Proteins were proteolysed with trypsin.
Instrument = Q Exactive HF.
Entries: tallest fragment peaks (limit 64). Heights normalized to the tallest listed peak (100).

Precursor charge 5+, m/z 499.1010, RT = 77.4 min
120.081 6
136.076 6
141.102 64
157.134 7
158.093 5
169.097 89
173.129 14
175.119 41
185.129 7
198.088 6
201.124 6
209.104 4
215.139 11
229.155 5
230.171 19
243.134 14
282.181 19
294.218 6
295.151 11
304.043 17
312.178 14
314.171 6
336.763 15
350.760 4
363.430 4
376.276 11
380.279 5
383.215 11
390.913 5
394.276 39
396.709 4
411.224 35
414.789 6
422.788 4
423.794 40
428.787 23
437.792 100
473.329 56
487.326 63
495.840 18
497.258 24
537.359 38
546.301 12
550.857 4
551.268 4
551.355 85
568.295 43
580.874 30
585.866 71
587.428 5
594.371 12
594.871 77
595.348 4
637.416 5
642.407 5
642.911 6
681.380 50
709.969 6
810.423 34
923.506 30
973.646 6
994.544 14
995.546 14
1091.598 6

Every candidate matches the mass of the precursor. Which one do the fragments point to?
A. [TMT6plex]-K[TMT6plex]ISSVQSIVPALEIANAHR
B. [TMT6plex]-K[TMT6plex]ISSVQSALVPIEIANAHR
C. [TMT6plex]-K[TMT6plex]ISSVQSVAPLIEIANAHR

A fits best. Ion types: b and y; matched: 20 for A, 17 for B and 17 for C.

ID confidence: 99%
Peak identities: 437.792 = b4^2 | 169.097 = int PA | 551.355 = b6^2 | 594.871 = b7^2 | 585.866 = b7-18^2 | 141.102 = int PA-28 | 487.326 = b5^2 | 681.380 = y6 | 568.295 = y5 | 175.119 = y1 | 394.276 = b3^2 | 411.224 = int PALE | 810.423 = y7 | 923.506 = y8 | 497.258 = y4 | 428.787 = b4-18^2 | 230.171 = whole tag | 282.181 = int PAL | 995.546 = y9+i | 994.544 = y9 | 312.178 = y2 | 173.129 = int IS-28 | 243.134 = int LE | 546.301 = y10^2 | 383.215 = y3 | 295.151 = y2-17 | 215.139 = int LE-28 | 157.134 = int AL-28 | 185.129 = int AL | 1091.598 = y10 | 973.646 = b5 | 201.124 = int IS | 294.218 = b1^2 | 314.171 = int ALE | 642.911 = b8-18^2+i | 642.407 = b8-18^2 | 587.428 = b1 | 158.093 = y1-17 | 595.348 = int PALEIA | 396.709 = y7-18^2 | 209.104 = int AH | 350.760 = b2^2 | 551.268 = y5-17